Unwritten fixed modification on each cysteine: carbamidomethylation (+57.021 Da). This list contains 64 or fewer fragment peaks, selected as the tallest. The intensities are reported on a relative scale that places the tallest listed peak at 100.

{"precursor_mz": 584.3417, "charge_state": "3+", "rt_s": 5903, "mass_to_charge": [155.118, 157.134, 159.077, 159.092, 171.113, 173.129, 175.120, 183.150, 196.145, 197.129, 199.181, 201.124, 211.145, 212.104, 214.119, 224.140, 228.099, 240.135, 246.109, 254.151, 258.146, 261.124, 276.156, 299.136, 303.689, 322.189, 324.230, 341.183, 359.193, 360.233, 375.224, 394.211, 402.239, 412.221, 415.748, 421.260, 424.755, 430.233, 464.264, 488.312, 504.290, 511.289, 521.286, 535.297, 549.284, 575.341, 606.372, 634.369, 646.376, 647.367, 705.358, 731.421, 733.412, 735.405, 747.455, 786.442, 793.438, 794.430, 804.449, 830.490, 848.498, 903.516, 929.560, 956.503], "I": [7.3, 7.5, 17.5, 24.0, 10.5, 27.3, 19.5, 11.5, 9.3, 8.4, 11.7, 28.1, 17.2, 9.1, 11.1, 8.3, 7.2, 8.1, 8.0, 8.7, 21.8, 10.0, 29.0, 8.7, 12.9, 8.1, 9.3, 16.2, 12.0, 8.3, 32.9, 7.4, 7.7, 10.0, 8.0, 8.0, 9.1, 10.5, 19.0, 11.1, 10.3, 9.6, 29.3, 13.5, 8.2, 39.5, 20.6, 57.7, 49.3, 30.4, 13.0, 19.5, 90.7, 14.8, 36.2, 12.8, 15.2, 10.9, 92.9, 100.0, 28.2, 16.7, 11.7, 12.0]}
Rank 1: VNIHGIITVASASLVEK, very strong, 99%
Mods: none
Elemental formula: C78H135N21O24
Theoretical neutral mass: 1749.9989 Da
Precursor mass error: +2.5 ppm
Bond coverage: 13 of 16
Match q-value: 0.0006
From protein: 97 kDa heat shock protein (101745384, A0A8R2C6R9)
Residues: 484-500
Species: Bombyx mori
Annotated peaks: 159.077 internal-AS, 171.113 internal-GI, 173.129 internal-TV-CO, 201.124 internal-TV, 214.119 b2, 228.099 internal-SAS-H2O, 246.109 internal-SAS, 258.146 y2-H2O, 276.156 y2, 359.193 internal-TVAS, 375.224 y3, 394.211 y8-NH3(2+), 415.748 b8-H2O(2+), 421.260 internal-IHGI, 424.755 b8(2+), 464.264 b4, 488.312 y4, 521.286 b5, 575.341 y5, 606.372 a6, 634.369 b6, 646.376 y6, 733.412 y7, 747.455 b7, 786.442 y8-H2O, 804.449 y8, 830.490 b8-H2O, 848.498 b8, 903.516 y9, 929.560 b9-H2O

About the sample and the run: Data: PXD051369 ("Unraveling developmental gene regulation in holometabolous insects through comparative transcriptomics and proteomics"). organism=Bombyx mori. Cleavage enzyme: trypsin. Instrument and fragmentation method: Orbitrap Exploris 480, HCD.